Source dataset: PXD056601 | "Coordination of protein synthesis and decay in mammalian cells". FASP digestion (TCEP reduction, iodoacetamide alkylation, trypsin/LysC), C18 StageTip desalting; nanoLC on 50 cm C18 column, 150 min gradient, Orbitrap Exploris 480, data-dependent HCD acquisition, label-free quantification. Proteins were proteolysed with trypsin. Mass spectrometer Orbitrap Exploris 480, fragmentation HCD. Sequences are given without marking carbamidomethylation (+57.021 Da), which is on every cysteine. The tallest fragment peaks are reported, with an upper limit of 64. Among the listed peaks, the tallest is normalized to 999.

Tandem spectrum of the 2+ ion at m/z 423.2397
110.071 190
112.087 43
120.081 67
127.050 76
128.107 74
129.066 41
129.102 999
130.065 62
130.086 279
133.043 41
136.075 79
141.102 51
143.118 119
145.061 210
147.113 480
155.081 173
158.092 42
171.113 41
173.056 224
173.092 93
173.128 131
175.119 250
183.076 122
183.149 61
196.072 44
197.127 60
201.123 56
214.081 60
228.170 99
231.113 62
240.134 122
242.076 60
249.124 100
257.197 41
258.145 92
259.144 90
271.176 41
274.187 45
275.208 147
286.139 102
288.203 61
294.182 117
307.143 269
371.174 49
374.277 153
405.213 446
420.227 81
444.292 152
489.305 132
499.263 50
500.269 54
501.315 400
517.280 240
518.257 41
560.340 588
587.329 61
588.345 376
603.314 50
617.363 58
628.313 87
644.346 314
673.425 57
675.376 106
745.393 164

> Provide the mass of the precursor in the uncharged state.
844.465 Da, i.e. (m/z − 1.00728) × 2.

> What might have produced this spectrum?
DGIADVKK
ID confidence: 99%
Close rivals: none close

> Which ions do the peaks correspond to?
129.102 y1-H2O; 130.086 y1-NH3; 145.061 a2; 147.113 y1; 173.056 b2; 257.197 y2-H2O; 258.145 a3; 275.208 y2; 286.139 b3; 374.277 y3; 489.305 y4; 560.340 y5; 673.425 y6
Another precursor seems to contribute: DGSSGGVIR [z=2] - 175.119 y1; 288.203 y2; 444.292 y4; 501.315 y5; 588.345 y6; 675.376 y7